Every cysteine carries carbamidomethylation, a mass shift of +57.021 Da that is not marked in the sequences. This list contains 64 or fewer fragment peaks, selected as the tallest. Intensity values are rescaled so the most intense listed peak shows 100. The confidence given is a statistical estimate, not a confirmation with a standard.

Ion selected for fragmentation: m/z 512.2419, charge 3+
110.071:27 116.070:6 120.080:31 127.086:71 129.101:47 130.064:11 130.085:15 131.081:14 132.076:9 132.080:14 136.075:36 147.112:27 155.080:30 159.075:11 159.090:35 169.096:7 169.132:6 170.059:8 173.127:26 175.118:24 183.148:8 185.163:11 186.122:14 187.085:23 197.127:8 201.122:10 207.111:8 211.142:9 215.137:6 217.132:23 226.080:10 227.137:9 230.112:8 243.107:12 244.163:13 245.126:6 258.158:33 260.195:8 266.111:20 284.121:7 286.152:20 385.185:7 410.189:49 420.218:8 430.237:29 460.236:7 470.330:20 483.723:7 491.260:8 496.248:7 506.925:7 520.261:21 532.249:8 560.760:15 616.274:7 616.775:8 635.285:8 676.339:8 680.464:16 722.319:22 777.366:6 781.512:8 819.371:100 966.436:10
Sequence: VWEGPFPSDGCKR
How sure: very strong
Modifications: only the fixed ones
Chemical formula: C68H99N19O20S
Share of listed intensity explained: 38%
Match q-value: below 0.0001
Protein's organism: Sparus aurata
Order not fixed by the main ion series: V1-W2, G10-K12
Marked peaks: 120.080 imm. F | 159.090 imm. W | 175.118 y1 | 258.158 a2 | 266.111 internal-EGP-H2O | 284.121 internal-EGP | 286.152 b2 | 410.189 y7++ | 483.723 y8++ | 520.261 y4 | 532.249 y9++ | 560.760 y10++ | 616.274 y11-H2O++ | 616.775 y11-H2O++ isotope | 635.285 y5 | 722.319 y6 | 819.371 y7 | 966.436 y8

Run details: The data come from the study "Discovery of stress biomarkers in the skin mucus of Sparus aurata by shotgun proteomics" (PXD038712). Taxonomy: Sparus aurata. Sample details: material: skin mucus; treatment: repeated net-handling. Proteins were proteolysed with trypsin. The peptides were measured on Q Exactive.